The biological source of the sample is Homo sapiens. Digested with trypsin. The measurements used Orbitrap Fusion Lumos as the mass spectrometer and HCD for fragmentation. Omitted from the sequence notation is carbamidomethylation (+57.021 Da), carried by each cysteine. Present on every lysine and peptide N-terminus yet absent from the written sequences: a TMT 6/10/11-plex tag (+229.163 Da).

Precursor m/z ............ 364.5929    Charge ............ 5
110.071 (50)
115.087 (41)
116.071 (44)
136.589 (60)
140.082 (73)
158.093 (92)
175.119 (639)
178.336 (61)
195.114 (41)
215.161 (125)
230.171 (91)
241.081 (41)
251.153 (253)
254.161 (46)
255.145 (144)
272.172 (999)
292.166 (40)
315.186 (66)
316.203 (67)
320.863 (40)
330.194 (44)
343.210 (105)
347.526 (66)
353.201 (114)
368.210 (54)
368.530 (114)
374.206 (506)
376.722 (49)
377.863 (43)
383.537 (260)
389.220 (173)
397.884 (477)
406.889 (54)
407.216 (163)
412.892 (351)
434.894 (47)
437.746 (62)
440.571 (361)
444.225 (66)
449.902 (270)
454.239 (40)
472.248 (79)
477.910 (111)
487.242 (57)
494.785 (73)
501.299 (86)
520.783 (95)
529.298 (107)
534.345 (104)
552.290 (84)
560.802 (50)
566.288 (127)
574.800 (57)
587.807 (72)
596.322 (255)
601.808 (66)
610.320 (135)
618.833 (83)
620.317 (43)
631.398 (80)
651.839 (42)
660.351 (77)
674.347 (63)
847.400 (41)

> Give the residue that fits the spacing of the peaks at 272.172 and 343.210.
The step is 71.038; alanine (A) has residue mass 71.037 and matches it.

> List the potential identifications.
RDHRPPCAQEAPR
Confidence: near certain

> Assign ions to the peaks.
y2 = 272.172, y1 = 175.119, b9^3+ = 449.902, b7^3+ = 383.537, b2^2+ = 251.153, b4-NH3^2+ = 389.220, b8^3+ = 407.216, y2-NH3 = 255.145, b8^2+ = 610.320, b7-NH3^2+ = 566.288, y3 = 343.210, y1-NH3 = 158.093, tag ion = 230.171, b2 = 501.299, y4 = 472.248, b6^2+ = 494.785, b8-NH3^2+ = 601.808, b9^2+ = 674.347, b5-NH3^2+ = 437.746, y2^2+ = 136.589, b7^2+ = 574.800, imm(H) = 110.071, y2-H2O = 254.161, b6^3+ = 330.194, internal PP = 195.114, y4-H2O = 454.239

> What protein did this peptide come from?
Sequestosome-1 (SQSTM1, Q13501), residues 107 to 119.